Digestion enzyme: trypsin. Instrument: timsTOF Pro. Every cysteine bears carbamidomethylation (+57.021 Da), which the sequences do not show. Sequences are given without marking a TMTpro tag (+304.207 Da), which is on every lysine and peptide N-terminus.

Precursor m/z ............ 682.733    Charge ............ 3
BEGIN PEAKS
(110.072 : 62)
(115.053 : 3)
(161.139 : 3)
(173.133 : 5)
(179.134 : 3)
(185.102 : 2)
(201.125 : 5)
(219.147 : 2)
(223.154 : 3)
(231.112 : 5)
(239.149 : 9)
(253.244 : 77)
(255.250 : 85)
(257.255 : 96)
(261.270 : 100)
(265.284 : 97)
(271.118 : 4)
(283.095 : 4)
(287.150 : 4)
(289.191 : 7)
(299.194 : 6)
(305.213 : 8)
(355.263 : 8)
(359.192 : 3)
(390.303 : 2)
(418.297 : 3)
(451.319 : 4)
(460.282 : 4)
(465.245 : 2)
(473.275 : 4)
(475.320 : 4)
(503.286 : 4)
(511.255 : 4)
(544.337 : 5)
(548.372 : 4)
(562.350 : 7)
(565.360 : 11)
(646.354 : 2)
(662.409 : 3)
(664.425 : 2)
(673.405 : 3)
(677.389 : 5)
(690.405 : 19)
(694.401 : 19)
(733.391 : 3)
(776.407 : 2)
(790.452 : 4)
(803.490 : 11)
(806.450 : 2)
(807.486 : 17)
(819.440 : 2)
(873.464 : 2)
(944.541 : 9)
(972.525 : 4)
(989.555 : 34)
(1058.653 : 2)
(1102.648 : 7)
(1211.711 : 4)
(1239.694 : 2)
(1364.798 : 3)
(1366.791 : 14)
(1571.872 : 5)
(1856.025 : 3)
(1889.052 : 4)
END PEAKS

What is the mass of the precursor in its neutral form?
The expression (m/z − 1.00728) × 3 evaluates to 2045.177 Da.

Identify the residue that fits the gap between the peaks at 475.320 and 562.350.
gap=87.030; residue=serine (S); residue mass=87.032

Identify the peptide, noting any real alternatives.
* LGSQLADLHLENK [0.99]

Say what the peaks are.
immonium H 110.072, cleaved tag 305.213, a1 390.303, b1 418.297, y1 451.319, b2 475.320, b3-H2O 544.337, b3 562.350, y2 565.360, a4 662.409, b4 690.405, y3 694.401, y4-NH3 790.452, b5 803.490, y4 807.486, y5 944.541, b7-NH3 972.525, b7 989.555, b8 1102.648, b9 1239.694, y11 1571.872